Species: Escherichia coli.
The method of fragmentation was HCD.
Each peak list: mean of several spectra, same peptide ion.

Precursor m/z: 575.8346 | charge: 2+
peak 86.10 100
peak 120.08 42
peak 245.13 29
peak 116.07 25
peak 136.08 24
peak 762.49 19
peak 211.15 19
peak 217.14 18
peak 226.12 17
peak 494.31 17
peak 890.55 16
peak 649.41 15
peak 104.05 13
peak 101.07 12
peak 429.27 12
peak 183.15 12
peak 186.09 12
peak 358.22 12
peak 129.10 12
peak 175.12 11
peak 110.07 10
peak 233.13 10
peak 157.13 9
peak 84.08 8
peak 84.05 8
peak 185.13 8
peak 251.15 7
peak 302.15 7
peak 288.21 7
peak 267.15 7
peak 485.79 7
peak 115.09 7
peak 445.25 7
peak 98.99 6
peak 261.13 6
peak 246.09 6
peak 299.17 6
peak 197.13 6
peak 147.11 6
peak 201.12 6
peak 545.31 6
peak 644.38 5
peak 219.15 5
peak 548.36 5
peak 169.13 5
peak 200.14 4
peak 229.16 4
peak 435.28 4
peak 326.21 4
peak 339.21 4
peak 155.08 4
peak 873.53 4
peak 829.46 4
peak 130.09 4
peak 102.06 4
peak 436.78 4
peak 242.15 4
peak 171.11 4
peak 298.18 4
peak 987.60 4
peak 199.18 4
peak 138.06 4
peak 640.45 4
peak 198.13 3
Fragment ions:
175.12: y1 +R
288.21: y2 +I
435.28: y3 +F
548.36: y4 +L
649.41: y5 +T
762.49: y6 +L
890.55: y7 +Q
987.60: y8 +P
494.31: y8(2+)
261.13: b2 +YP
873.53: y7-NH3
436.78: y7-H2O(2+)
485.79: y8-NH3(2+)
233.13: a2
198.13: int(PQ-CO)
226.12: int(PQ)
242.15: int(QL)
339.21: int(PQL)
84.05: Imm-Q-NH3
86.10: Imm-L/I
101.07: Imm-Q
120.08: Imm-F
136.08: Imm-Y
Top candidate: YPQLTLFIR (0.99)
Elemental formula: C56H87N13O13; Monoisotopic mass: 1149.6546 Da; Explained intensity: 50%; Bonds covered: 8 of 8